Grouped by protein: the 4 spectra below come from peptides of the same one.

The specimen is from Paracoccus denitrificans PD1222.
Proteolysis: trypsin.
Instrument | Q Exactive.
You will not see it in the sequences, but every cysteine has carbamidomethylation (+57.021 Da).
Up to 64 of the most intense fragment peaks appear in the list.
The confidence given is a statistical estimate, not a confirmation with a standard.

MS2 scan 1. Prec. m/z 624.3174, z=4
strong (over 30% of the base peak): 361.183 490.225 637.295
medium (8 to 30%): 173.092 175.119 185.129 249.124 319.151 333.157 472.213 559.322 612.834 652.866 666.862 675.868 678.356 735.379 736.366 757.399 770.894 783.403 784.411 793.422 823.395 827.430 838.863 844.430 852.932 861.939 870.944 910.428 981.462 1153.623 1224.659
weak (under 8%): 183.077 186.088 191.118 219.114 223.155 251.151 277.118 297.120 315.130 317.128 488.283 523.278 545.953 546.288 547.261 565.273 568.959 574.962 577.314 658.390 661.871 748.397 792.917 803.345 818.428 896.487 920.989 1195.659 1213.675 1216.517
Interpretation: EANIHILTHALHYASSVFEGER (prob. 99%)
Assignments:
m/z 175.119: y1
m/z 361.183: y3
m/z 490.225: y4
m/z 637.295: y5
m/z 319.151: y5^2
m/z 736.366: y6
m/z 823.395: y7
m/z 910.428: y8
m/z 981.462: y9
m/z 315.130: b3
m/z 565.273: b5
m/z 678.356: b6
m/z 1213.675: b11
m/z 675.868: b12^2
m/z 757.399: b13^2
m/z 792.917: b14^2
m/z 472.213: y4-H2O
m/z 183.077: b2-H2O
m/z 297.120: b3-H2O
m/z 547.261: b5-H2O
m/z 1195.659: b11-H2O
m/z 666.862: b12-H2O^2
m/z 748.397: b13-H2O^2
m/z 784.411: b14-NH3^2
m/z 827.430: b15-H2O^2
m/z 870.944: b16-H2O^2
m/z 173.092: a2
m/z 186.088: int AN
m/z 223.155: int IH-CO
m/z 249.124: int FE-CO
m/z 251.151: int IH
m/z 277.118: int FE
m/z 793.422: b14^2 13C
Probable second peptide in the scan: ALFANMAGSLIEHEQIK [z=3] - b2 185.129, y6 783.403, y7 896.487, y10 1153.623, y11 1224.659

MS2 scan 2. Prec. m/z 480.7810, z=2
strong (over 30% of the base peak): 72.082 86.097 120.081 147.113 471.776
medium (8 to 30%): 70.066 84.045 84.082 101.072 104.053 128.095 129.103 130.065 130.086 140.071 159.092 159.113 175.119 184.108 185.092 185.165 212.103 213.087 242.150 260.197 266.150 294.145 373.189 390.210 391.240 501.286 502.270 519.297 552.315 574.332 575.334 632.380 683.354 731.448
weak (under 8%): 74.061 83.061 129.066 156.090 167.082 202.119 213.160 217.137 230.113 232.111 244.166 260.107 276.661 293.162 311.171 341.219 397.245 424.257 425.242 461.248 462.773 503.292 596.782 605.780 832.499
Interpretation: QTVIQMLK (prob. 99%)
Assignments:
m/z 147.113: y1
m/z 260.197: y2
m/z 391.240: y3
m/z 519.297: y4
m/z 632.380: y5
m/z 731.448: y6
m/z 832.499: y7
m/z 230.113: b2
m/z 129.103: y1-H2O
m/z 130.086: y1-NH3
m/z 501.286: y4-H2O
m/z 502.270: y4-NH3
m/z 212.103: b2-H2O
m/z 213.087: b2-NH3
m/z 311.171: b3-H2O
m/z 424.257: b4-H2O
m/z 425.242: b4-NH3
m/z 552.315: b5-H2O
m/z 683.354: b6-H2O
m/z 101.072: a1
m/z 202.119: a2
m/z 471.776: parent-H2O^2
m/z 185.165: int VI-CO
m/z 213.160: int VI
m/z 232.111: int QM-CO
m/z 242.150: int IQ
m/z 260.107: int QM
m/z 341.219: int VIQ
m/z 373.189: int IQM
m/z 72.082: imm. V
m/z 74.061: imm. T
m/z 84.045: imm. Q-NH3
m/z 84.082: imm. K-NH3
m/z 86.097: imm. L/I
m/z 104.053: imm. M

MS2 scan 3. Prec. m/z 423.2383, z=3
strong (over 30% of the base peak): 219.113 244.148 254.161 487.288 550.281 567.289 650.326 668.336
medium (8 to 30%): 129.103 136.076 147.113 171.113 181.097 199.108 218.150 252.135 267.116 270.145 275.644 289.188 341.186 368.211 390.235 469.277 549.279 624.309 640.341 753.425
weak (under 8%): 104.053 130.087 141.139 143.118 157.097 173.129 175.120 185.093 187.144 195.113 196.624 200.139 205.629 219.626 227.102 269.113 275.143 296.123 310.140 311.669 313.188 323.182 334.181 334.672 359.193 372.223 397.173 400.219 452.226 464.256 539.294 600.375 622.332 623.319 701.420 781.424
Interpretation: RPSPETIPTAAK (prob. 99%)
Assignments:
m/z 147.113: y1
m/z 218.150: y2
m/z 289.188: y3
m/z 390.235: y4
m/z 487.288: y5
m/z 244.148: y5^2
m/z 600.375: y6
m/z 701.420: y7
m/z 254.161: b2
m/z 219.626: b4^2
m/z 567.289: b5
m/z 668.336: b6
m/z 334.672: b6^2
m/z 781.424: b7
m/z 129.103: y1-H2O
m/z 130.087: y1-NH3
m/z 200.139: y2-H2O
m/z 372.223: y4-H2O
m/z 469.277: y5-H2O
m/z 323.182: b3-H2O
m/z 549.279: b5-H2O
m/z 275.143: b5-H2O^2
m/z 650.326: b6-H2O
m/z 539.294: a5
m/z 640.341: a6
m/z 753.425: a7
m/z 157.097: int PS-CO
m/z 171.113: int PT-CO
m/z 181.097: int PT-H2O
m/z 185.093: int PS
m/z 199.108: int PT
m/z 227.102: int PE
m/z 252.135: int PTA-H2O
m/z 270.145: int PTA

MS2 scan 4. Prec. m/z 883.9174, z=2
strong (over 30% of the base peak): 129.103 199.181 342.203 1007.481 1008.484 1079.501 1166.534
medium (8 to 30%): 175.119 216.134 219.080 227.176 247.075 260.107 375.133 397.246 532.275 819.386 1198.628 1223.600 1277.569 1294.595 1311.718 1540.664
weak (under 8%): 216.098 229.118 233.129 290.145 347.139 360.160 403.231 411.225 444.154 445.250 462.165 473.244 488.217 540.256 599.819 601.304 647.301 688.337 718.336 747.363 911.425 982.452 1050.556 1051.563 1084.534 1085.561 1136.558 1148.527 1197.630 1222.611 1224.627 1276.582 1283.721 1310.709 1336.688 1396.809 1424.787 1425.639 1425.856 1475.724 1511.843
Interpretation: LLDMQSPYTADEIDR (prob. 99%)
Assignments:
m/z 175.119: y1
m/z 290.145: y2
m/z 403.231: y3
m/z 532.275: y4
m/z 647.301: y5
m/z 718.336: y6
m/z 819.386: y7
m/z 982.452: y8
m/z 1079.501: y9
m/z 540.256: y9^2
m/z 1166.534: y10
m/z 1294.595: y11
m/z 1425.639: y12
m/z 1540.664: y13
m/z 227.176: b2
m/z 342.203: b3
m/z 473.244: b4
m/z 601.304: b5
m/z 688.337: b6
m/z 1148.527: y10-H2O
m/z 1276.582: y11-H2O
m/z 1277.569: y11-NH3
m/z 199.181: a2
m/z 445.250: a4
m/z 216.098: int QS
m/z 219.080: int DM-CO
m/z 229.118: int LD
m/z 247.075: int DM
m/z 260.107: int MQ
m/z 347.139: int MQS
m/z 360.160: int LDM
m/z 375.133: int DMQ
m/z 462.165: int DMQS
m/z 488.217: int LDMQ
Probable second peptide in the scan: LLTGDRPEPAFLISKPYSEEQVR [z=3] - y6 747.363, y8 1007.481, b10 1050.556, b11 1197.630, y10 1222.611, b12 1310.709

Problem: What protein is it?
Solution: Branched-chain-amino-acid aminotransferase (ilvE, A1B595).

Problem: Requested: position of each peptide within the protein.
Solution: EANIHILTHALHYASSVFEGER (23-44), LLDMQSPYTADEIDR (66-80), RPSPETIPTAAK (147-158), QTVIQMLK (221-228).

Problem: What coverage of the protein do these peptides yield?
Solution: 57 of 289 residues; coverage 20%.